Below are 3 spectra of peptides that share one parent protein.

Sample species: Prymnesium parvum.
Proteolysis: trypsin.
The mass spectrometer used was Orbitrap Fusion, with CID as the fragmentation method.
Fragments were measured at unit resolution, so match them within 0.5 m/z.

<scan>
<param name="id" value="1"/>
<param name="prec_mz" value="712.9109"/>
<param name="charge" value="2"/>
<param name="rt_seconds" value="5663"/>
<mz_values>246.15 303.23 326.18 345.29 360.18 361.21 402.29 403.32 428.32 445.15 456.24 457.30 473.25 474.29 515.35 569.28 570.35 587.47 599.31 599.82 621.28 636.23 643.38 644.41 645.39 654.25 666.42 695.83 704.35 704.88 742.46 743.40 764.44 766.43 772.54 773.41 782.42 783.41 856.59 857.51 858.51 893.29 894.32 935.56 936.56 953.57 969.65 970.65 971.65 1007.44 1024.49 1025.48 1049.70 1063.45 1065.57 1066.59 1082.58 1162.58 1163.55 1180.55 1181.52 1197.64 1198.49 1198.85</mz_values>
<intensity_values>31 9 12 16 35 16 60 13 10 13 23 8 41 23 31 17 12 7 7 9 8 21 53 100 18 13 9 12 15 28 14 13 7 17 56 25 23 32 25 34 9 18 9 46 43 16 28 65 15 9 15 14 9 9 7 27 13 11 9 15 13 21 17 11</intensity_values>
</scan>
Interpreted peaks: 303.23 is y3 | 360.18 is y4 | 473.25 is y5 | 643.38 is y7 | 742.46 is y8 | 856.59 is y9 | 969.65 is y10 | 621.28 is y13 2+ | 456.24 is b5 | 569.28 is b6 | 782.42 is b8 | 1065.57 is b11 | 666.42 is b7-NH3 | 764.44 is b8-H2O | 935.56 is b10-NH3 | 428.32 is a5 | 457.30 is b5 iso1
Proposed sequence: LADGVLNVGIIGAGR
Confidence: 0.99

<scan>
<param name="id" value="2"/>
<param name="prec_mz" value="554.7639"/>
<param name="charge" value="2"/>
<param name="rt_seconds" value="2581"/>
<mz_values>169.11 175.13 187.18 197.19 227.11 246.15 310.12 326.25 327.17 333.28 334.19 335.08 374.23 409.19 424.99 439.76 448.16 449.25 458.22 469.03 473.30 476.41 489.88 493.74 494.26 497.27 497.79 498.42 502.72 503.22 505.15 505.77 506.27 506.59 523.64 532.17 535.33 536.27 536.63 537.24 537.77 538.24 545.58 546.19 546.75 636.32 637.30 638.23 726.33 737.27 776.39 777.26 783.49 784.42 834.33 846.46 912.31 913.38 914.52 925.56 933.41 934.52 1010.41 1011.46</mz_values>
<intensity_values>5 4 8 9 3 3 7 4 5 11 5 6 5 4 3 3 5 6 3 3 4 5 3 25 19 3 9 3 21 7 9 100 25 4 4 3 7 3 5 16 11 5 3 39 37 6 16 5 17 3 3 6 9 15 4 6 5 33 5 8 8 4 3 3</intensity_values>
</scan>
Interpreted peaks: 175.13 is y1 | 333.28 is y3 | 535.33 is y5 | 636.32 is y6 | 783.49 is y7 | 505.15 is y9 2+ | 197.19 is b2 | 326.25 is b3 | 473.30 is b4 | 776.39 is b7 | 169.11 is a2 | 546.19 is precursor-H2O 2+ | 546.75 is precursor-NH3 2+
Proposed sequence: VPEFTSDASR
Confidence: 0.99

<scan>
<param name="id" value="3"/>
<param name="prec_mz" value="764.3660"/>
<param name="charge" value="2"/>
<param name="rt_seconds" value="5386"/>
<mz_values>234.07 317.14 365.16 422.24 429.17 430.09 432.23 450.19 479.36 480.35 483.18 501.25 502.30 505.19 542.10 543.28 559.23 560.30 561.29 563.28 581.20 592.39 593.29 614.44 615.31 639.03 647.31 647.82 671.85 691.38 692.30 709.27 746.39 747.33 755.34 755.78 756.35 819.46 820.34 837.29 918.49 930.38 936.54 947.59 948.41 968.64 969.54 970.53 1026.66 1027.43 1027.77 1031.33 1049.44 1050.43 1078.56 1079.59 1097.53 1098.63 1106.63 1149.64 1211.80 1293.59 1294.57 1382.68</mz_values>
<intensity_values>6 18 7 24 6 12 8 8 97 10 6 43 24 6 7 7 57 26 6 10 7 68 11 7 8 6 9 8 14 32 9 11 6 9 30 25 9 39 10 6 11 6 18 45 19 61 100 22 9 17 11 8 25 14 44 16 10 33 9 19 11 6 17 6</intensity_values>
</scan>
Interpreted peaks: 234.07 is y2 | 365.16 is y3 | 422.24 is y4 | 479.36 is y5 | 592.39 is y6 | 691.38 is y7 | 819.46 is y8 | 947.59 is y9 | 1078.56 is y10 | 1149.64 is y11 | 1293.59 is y13 | 647.31 is y13 2+ | 450.19 is b5 | 581.20 is b6 | 709.27 is b7 | 837.29 is b8 | 936.54 is b9 | 1049.44 is b10 | 1106.63 is b11 | 1294.57 is b13 | 930.38 is y9-NH3 | 432.23 is b5-H2O | 563.28 is b6-H2O | 918.49 is b9-H2O | 755.34 is precursor-H2O 2+ | 480.35 is y5 iso1 | 593.29 is y6 iso1 | 948.41 is y9 iso1 | 1050.43 is b10 iso1 | 1079.59 is y10 iso1
Proposed sequence: FSGSAMQQVLGGMSK
Confidence: 0.99

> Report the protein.
Inositol 2-dehydrogenase (AB1Y20_012288, A0AB34K2N9).

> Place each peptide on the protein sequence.
LADGVLNVGIIGAGR (74-88), VPEFTSDASR (125-134), FSGSAMQQVLGGMSK (411-425).

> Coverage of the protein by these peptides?
40/466 residues (9%).